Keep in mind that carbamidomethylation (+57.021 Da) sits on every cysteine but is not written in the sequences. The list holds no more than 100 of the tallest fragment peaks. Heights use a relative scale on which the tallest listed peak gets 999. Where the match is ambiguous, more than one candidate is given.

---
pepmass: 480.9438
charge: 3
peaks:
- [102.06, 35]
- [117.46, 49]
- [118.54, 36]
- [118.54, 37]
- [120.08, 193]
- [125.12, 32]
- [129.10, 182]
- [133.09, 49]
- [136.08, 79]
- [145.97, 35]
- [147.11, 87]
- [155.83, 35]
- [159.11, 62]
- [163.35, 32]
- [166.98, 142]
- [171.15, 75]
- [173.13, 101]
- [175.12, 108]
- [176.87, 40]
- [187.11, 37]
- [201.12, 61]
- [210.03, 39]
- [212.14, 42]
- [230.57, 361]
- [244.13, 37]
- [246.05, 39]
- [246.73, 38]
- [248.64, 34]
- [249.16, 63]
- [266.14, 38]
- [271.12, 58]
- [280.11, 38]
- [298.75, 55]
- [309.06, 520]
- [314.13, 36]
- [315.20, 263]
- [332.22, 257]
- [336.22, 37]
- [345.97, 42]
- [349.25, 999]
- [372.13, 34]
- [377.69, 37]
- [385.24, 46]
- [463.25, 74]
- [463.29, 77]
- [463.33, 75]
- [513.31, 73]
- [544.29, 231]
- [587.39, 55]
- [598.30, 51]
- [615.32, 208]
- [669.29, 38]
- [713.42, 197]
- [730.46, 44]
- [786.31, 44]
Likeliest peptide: TVKEALALANGTPR
Chance of being right: 90%
Alternatives: none close
Modified residues: none
Elemental formula: C62H109N19O20
Calculated monoisotopic mass: 1439.8096 Da
Precursor error: -0.0 ppm
Backbone bonds with an ion: 5 of 13
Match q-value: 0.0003
Taxon: Mus musculus
Residues the ladder does not order: T1-V2, K3-A7, N10-P13
Explained peaks:
m/z 102.06: imm. E
m/z 173.13: a_2
m/z 175.12: y_1
m/z 201.12: b_2
m/z 544.29: y_5
m/z 598.30: y_6-NH3
m/z 615.32: y_6
m/z 713.42: b_7

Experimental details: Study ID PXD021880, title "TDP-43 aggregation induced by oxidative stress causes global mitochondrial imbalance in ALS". The sample is from Mus musculus. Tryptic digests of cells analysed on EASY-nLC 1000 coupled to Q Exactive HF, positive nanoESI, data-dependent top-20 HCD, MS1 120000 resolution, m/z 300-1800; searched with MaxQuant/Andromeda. Enzymatic digestion was performed using trypsin. Instrument used: Q Exactive HF. Fragment peaks have been charge-reduced to 1+ wherever their charge could be determined.